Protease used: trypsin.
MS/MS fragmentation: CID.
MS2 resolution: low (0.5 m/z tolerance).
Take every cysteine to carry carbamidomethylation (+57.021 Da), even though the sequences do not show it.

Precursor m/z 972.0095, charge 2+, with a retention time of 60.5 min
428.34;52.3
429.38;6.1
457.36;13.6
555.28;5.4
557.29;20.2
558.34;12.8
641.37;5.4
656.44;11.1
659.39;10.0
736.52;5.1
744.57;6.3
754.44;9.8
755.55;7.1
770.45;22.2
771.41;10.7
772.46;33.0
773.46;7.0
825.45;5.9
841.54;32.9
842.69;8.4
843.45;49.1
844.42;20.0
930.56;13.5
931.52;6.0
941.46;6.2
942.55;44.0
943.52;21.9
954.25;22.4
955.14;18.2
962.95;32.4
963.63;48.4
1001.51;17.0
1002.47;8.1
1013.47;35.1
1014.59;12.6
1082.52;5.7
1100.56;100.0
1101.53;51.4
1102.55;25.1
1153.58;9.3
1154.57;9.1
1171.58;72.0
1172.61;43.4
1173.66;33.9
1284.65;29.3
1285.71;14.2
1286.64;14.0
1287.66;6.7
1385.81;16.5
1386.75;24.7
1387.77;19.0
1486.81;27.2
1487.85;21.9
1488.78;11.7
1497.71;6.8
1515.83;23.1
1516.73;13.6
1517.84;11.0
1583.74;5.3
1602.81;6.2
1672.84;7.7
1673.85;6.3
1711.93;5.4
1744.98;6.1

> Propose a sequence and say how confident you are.
KAAADTTLASATANVEPVGR
Confidence: 99%
Other contenders: n/a

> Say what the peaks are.
y4: 428.34
b5: 457.36
y5: 557.29
b6: 558.34
b7-H2O: 641.37
y6: 656.44
b7: 659.39
a8: 744.57
b8-H2O: 754.44
y7: 770.45
y7 M+1: 771.41
b8: 772.46
b8 M+1: 773.46
b9-H2O: 825.45
y8: 841.54
y8 M+1: 842.69
b9: 843.45
b9 M+1: 844.42
b10: 930.56
b10 M+1: 931.52
y9: 942.55
y9 M+1: 943.52
precursor-H2O^2: 962.95
b11: 1001.51
b11 M+1: 1002.47
y10: 1013.47
y10 M+1: 1014.59
y11-H2O: 1082.52
y11: 1100.56
y11 M+1: 1101.53
y12-H2O: 1153.58
y12: 1171.58
y12 M+1: 1172.61
y13: 1284.65
y13 M+1: 1285.71
b14: 1287.66
y14: 1385.81
b15: 1386.75
b15 M+1: 1387.77
y15: 1486.81
y15 M+1: 1487.85
b16-H2O: 1497.71
b16: 1515.83
b16 M+1: 1516.73
y16-H2O: 1583.74
y17: 1672.84
y17 M+1: 1673.85
b18: 1711.93

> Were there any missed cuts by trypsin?
1 in total, after K1.